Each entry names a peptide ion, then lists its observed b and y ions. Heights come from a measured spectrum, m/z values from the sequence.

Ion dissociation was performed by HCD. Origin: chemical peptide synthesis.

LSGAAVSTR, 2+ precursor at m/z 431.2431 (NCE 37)
175.119; 30 [y1]
201.123; 19 [b2]
258.145; 11 [b3]
276.167; 8 [y2]
329.182; 2 [b4]
363.199; 36 [y3]
462.267; 39 [y4]
533.304; 54 [y5]
604.341; 17 [y6]
661.363; 96 [y7]
748.395; 100 [y8]

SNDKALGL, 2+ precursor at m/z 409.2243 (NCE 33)
132.102; 100 [y1]
189.123; 93 [y2]
202.082; 32 [b2]
302.207; 4 [y3]
315.166; 21 [b6 2+]
317.109; 15 [b3]
373.245; 4 [y4]
445.204; 11 [b4]
501.340; 15 [y5]
516.241; 36 [b5]
616.366; 34 [y6]
629.325; 13 [b6]
686.347; 11 [b7]
730.409; 6 [y7]

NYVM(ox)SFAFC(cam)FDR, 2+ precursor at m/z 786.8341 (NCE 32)
175.119; 30 [y1]
278.114; 57 [b2]
290.146; 6 [y2]
377.182; 52 [b3]
437.214; 9 [y3]
524.217; 4 [b4]
597.245; 27 [y4]
598.747; 2 [y9 2+]
648.281; 1 [y10 2+]
744.313; 40 [y5]
815.350; 62 [y6]
962.419; 41 [y7]
1049.451; 100 [y8]
1196.486; 50 [y9]
1295.555; 18 [y10]

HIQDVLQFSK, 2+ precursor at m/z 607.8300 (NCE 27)
147.113; 10 [y1]
234.145; 24 [y2]
251.150; 100 [b2]
353.698; 5 [b6 2+]
379.209; 5 [b3]
381.213; 24 [y3]
417.727; 5 [b7 2+]
491.261; 5 [b8 2+]
494.236; 14 [b4]
509.272; 10 [y4]
539.301; 5 [y9 2+]
593.304; 14 [b5]
622.356; 10 [y5]
706.388; 19 [b6]
721.424; 14 [y6]
834.447; 24 [b7]
836.451; 19 [y7]
964.510; 100 [y8]
981.515; 10 [b8]
1068.547; 5 [b9]
1077.594; 29 [y9]